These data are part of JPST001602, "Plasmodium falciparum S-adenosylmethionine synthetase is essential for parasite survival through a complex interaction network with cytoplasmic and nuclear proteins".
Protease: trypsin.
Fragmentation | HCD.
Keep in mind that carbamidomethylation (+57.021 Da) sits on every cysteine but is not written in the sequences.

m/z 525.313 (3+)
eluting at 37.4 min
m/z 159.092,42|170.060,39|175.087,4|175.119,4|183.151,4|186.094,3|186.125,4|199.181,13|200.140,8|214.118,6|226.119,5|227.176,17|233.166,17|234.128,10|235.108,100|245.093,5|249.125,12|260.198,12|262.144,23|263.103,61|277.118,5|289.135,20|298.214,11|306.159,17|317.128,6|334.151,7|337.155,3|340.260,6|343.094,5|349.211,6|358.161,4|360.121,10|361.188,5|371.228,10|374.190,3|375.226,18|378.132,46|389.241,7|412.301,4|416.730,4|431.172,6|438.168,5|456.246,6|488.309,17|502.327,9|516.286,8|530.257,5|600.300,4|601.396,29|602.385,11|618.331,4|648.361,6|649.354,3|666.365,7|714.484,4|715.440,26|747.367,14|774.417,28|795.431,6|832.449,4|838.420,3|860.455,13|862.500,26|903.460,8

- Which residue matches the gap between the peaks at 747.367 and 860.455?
  Difference 113.088, in line with leucine or isoleucine (L/I) (residue mass 113.084).

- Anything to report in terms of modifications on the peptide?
  Modifications to report: none.

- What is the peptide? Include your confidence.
  FLNKDELILLIDK
Certainty: 99%

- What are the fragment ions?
  y5 = 601.40, y2 = 262.14, y3 = 375.23, a2 = 233.17, y4 = 488.31, b6 = 747.37, b7 = 860.46, y6 = 714.48, b5 = 618.33, b6(2+) = 374.19

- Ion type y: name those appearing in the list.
  y2, y3, y4, y5 and y6.

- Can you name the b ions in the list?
  b5, b6 and b7.

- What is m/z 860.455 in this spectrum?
  m/z 860.455 is labelled b7, which refers to the first 7 residues (FLNKDEL), charge 1+.

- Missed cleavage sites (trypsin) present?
  missed=1; after K4.